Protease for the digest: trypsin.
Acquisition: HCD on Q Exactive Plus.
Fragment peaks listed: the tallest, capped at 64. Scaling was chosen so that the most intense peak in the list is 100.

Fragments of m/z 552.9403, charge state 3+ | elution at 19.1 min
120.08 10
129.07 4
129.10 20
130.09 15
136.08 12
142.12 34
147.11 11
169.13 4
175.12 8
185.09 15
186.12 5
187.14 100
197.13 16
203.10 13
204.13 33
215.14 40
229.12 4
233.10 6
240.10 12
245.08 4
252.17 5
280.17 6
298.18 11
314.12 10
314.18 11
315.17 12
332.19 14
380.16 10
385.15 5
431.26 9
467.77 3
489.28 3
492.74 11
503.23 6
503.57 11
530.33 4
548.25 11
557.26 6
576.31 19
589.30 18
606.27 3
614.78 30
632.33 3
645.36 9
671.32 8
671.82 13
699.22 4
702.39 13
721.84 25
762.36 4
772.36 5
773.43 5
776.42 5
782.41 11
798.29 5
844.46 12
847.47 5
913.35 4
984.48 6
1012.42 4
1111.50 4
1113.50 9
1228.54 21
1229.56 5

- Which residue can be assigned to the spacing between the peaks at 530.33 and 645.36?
  The two peaks differ by 115.03; this matches aspartate (D), residue mass 115.03.

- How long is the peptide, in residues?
  It contains 15 residues.

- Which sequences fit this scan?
  ITTIDESDHDVVQGK (confidence 99%)

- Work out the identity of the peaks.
  y1-H2O 129.10
y1-NH3 130.09
y1 147.11
int(TT-H2O) 185.09
y2-H2O 186.12
a2 187.14
b2-H2O 197.13
int(TT) 203.10
y2 204.13
b2 215.14
int(ID) 229.12
int(DE) 245.08
b3-H2O 298.18
y3-H2O 314.18
y3-NH3 315.17
y3 332.19
y4 431.26
y9 2+ 492.74
y5 530.33
y10-H2O 2+ 548.25
y10 2+ 557.26
y11-NH3 2+ 606.27
y11 2+ 614.78
y6 645.36
y12 2+ 671.32
y13 2+ 721.84
y14 2+ 772.36
y7 782.41
y9 984.48
y11 1228.54
Probable co-eluting peptide: EQASLSGSIGR (2+, m/z 552.78): y1 175.12, y5 489.28, y6 576.31, y8 776.42, y9 847.47